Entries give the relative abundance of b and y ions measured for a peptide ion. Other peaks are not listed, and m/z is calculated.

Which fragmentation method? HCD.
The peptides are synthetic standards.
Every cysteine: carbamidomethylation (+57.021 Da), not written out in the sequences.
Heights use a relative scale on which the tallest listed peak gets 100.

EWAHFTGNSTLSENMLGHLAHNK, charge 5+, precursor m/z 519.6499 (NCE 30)
147.113 16 y1
261.156 19 y2
360.201 7 y6 2+
388.712 13 y7 2+
398.215 19 y3
445.254 28 y8 2+
469.252 18 y4
472.206 5 b8 2+
510.774 27 y9 2+
515.722 5 b9 2+
567.795 42 y10 2+
582.336 16 y5
632.317 32 y11 2+
675.833 100 y12 2+
719.395 7 y6
732.375 26 y13 2+
776.416 37 y7
889.500 15 y8
1020.541 5 y9

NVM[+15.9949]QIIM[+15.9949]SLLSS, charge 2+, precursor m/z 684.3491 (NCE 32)
106.050 27 y1
193.082 92 y2
214.119 25 b2
306.166 19 y3
361.154 38 b3
489.213 52 b4
602.297 100 b5
715.381 88 b6
862.416 28 b7
949.448 61 b8
1062.532 15 b9

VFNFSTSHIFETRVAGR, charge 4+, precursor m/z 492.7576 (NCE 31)
175.119 3 y1
232.140 1 y2
247.144 12 b2
303.178 1 y3
330.201 31 y6 2+
361.187 2 b3
394.722 2 y7 2+
395.888 5 y10 3+
402.246 2 y4
424.898 5 y11 3+
458.581 7 y12 3+
468.257 17 y8 2+
487.592 17 y13 3+
524.799 18 y9 2+
536.615 21 y14 3+
574.629 13 y15 3+
593.328 23 y10 2+
623.652 8 y16 3+
636.844 35 y11 2+
659.395 3 y6
687.368 44 y12 2+
730.884 100 y13 2+
788.437 1 y7
804.418 29 y14 2+
861.440 8 y15 2+

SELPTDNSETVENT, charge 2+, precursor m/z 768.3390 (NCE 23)
120.066 7 y1
217.082 100 b2
234.108 37 y2
330.166 59 b3
363.151 32 y3
427.219 5 b4
462.219 8 y4
528.266 5 b5
563.267 12 y5
643.293 10 b6
692.310 4 y6
757.336 12 b7
779.342 6 y7
844.368 14 b8
973.411 25 b9
1074.459 11 b10
1173.527 26 b11
1206.512 54 y11
1302.570 30 b12

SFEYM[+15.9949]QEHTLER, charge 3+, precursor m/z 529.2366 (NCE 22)
175.119 2 y1
235.108 22 b2
328.180 1 y5 2+
364.150 4 b3
456.730 2 y7 2+
530.248 10 y8 2+
611.780 41 y9 2+
655.352 1 y5
676.301 100 y10 2+
749.835 4 y11 2+
784.395 1 y6